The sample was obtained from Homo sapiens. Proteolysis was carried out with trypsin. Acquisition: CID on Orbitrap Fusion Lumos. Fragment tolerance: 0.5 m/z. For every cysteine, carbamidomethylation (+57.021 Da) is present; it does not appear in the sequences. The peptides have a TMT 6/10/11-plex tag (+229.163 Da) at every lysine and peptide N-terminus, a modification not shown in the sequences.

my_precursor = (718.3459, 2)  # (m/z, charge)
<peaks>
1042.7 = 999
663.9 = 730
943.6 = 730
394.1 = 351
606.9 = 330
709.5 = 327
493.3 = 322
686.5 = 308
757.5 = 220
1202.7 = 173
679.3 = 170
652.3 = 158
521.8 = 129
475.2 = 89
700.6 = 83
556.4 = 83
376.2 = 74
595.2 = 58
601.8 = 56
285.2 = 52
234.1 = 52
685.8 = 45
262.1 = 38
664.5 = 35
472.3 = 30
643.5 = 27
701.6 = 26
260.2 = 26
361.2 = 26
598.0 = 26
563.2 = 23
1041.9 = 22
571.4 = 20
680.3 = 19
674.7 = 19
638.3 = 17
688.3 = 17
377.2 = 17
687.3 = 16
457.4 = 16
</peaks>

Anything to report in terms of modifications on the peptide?
No, there is none to report.

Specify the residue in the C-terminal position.
It is asparagine (N).

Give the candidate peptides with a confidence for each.
NINDAWVCTN
Estimated probability: 99%

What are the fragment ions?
{"1042.7": "b7", "943.6": "b6", "394.1": "y3", "709.5": "precursor-18^2", "493.3": "y4", "686.5": "b4", "757.5": "b5", "1202.7": "b8", "679.3": "y5", "475.2": "y4-18", "376.2": "y3-18", "234.1": "y2", "571.4": "b3", "680.3": "y5 iso1", "687.3": "b4 iso1", "457.4": "b2"}

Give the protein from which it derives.
Nuclear transport factor 2 (NUTF2, P61970), residues 107 to 116.

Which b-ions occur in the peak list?
b2, b3, b4, b5, b6, b7 and b8.

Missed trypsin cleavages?
None.

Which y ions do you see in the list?
y2, y3, y4 and y5.